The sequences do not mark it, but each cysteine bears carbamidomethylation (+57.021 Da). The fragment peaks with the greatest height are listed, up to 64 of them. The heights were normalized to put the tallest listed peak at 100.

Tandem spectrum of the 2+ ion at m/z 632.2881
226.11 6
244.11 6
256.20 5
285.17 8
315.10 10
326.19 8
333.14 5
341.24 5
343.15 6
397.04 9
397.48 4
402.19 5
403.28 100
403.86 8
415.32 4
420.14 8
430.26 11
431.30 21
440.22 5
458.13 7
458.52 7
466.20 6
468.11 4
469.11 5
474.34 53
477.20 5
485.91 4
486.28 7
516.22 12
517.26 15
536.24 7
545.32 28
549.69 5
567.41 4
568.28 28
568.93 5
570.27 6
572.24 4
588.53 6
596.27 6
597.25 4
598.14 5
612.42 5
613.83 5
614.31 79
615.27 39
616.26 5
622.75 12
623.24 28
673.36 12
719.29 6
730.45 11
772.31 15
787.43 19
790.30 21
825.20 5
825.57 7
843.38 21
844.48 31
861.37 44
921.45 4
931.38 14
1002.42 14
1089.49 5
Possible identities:
- SSSASGGGGAAAPMR (0.99)
Modifications: none
Intensity explained: 54%
Bonds covered: 9 of 14
Peptide ends: one end was not made by the enzyme
Peak labels:
244.11  b3-H2O
315.10  b4-H2O
333.14  b4
402.19  b5-H2O
403.28  y3
420.14  b5
474.34  y4
477.20  b6
516.22  b7-H2O
545.32  y5
623.24  p-H2O(2+)
673.36  y7
719.29  b10
730.45  y8
772.31  b11-H2O
787.43  y9
790.30  b11
843.38  b12-H2O
844.48  y10
861.37  b12
931.38  y11
1002.42  y12

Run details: Species of origin: Prymnesium parvum. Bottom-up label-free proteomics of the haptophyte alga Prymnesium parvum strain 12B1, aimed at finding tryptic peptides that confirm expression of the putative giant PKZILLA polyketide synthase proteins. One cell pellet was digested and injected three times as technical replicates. The protease used was trypsin. MS/MS on Orbitrap Fusion, fragmentation by CID. Fragment masses are of low resolution, good to about 0.5 m/z.